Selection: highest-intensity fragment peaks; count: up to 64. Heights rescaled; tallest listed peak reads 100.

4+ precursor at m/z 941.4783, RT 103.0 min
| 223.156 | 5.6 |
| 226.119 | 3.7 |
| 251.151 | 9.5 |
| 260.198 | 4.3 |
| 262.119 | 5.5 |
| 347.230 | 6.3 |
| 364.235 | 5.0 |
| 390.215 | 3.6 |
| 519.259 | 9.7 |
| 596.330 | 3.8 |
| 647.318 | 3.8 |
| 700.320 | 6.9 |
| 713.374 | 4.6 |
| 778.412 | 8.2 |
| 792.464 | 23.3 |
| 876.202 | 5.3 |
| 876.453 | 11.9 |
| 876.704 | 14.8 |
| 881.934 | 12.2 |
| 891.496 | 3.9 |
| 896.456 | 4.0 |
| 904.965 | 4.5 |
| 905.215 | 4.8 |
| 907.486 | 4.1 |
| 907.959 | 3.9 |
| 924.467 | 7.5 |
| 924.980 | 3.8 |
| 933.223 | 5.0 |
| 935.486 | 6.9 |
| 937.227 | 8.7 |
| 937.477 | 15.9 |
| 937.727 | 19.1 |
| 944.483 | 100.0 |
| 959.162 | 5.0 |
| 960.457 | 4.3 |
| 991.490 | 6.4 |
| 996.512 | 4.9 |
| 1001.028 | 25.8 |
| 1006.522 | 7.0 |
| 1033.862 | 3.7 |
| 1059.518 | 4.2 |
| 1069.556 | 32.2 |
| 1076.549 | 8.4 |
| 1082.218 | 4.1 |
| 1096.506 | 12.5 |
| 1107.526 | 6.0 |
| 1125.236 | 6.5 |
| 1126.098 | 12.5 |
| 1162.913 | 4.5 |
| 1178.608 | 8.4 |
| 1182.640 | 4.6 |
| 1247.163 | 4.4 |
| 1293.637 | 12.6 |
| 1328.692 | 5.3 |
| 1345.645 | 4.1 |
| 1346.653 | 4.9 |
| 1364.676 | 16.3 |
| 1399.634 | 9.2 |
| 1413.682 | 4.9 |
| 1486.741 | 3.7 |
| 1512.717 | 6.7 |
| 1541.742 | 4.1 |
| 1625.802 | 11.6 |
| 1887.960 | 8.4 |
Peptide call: FNKEQQNAFYEILHLPNLNEEQRN[+0.9840]GFIQSLK
ID confidence: fairly high, 95%
Mods: deamidation on N24 | Chemical formula: C169H256N46O52 | Cleavages seen: 17 of 30 | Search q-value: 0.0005 | Protein match: Immunoglobulin G-binding protein A (spa, P38507) | Residues: 216-246 | Neutral mass: 3761.884 Da | Residues whose order the peaks leave open: F1-N2, Q6-A8, P16-E21, Q22-R23, G25-Q28, L30-K31
Annotation: 223.156: LH-CO internal, 251.151: LH internal, 260.198: y2, 262.119: b2, 347.230: y3, 364.235: ILH internal, 390.215: b3, 519.259: b4, 596.330: y10++, 647.318: b5, 700.320: b11++, 713.374: y18+++, 792.464: y7, 876.202: y29++++, 876.453: y29++++ isotope, 876.704: y29++++ 2nd isotope, 881.934: b14++, 907.486: y8, 935.486: y16-H2O++, 937.227: prec-NH3++++, 937.477: prec-NH3++++ isotope, 937.727: prec-NH3++++ 2nd isotope, 944.483: y16++, 960.457: b8, 1001.028: y17++, 1069.556: y18++, 1082.218: y27+++, 1107.526: b9, 1125.236: y28+++, 1126.098: y19++, 1182.640: y20++, 1247.163: y21++, 1328.692: y22++, 1399.634: b11, 1512.717: b12, 1625.802: b13, 1887.960: y16

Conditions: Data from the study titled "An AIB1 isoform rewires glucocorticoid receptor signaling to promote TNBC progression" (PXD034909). Organism of origin: Homo sapiens. Sample conditions: strain: HEK-293T; material: cells; genotype: transient overexpression of murine AIB1 exon 5 skipped isoform (AIB1∆5); time: 24 h after transfection; treatment: pull-down with anti-AIB1 antibody; extract: AIB1 immunoprecipitate. Proteolysis was carried out with trypsin. Instrument: Orbitrap Fusion Lumos; fragmentation: HCD.